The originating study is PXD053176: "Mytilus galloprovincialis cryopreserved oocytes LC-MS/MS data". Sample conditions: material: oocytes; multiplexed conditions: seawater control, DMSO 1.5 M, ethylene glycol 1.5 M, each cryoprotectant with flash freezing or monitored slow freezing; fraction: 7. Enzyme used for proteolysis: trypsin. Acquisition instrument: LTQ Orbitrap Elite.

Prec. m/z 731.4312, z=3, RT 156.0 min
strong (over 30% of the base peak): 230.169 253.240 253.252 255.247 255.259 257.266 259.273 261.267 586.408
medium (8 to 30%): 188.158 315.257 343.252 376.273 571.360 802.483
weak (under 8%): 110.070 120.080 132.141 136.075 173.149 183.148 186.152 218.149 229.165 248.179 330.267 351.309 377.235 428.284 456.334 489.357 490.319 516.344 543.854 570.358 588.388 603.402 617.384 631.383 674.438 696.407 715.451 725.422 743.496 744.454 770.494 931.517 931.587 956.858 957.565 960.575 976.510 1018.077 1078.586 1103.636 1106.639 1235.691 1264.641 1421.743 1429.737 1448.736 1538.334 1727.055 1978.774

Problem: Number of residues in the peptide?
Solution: 12 amino acid residues.

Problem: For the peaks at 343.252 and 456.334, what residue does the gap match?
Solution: The difference is 113.082, which corresponds to leucine or isoleucine (L/I), residue mass 113.084.

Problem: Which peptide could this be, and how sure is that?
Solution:
* (+229.16)-ILDK(+229.16)WFESEPLK(+229.16) (prob. 0.99)

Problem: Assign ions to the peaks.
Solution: 376.273 is y1 | 489.357 is y2 | 586.408 is y3 | 715.451 is y4 | 802.483 is y5 | 931.517 is y6 | 1078.586 is y7 | 343.252 is b1 | 456.334 is b2 | 571.360 is b3 | 631.383 is b6++ | 315.257 is a1 | 725.422 is parent-H2O+++ | 120.080 is F immonium | 230.169 is intact tag

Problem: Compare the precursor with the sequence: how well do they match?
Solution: m/z (calc) = 731.4360; error = -6.5 ppm.

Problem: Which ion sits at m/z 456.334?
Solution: At m/z 456.334 the ion is b2, which denotes the first 2 residues (IL), charge 1+.

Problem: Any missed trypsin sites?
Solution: 1 left uncut: after K4.

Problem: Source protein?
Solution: Pyridine nucleotide-disulfide oxidoreductase domain-containing protein 2 (MGAL_10B050469, A0A8B6HIQ6), residues 235 to 246.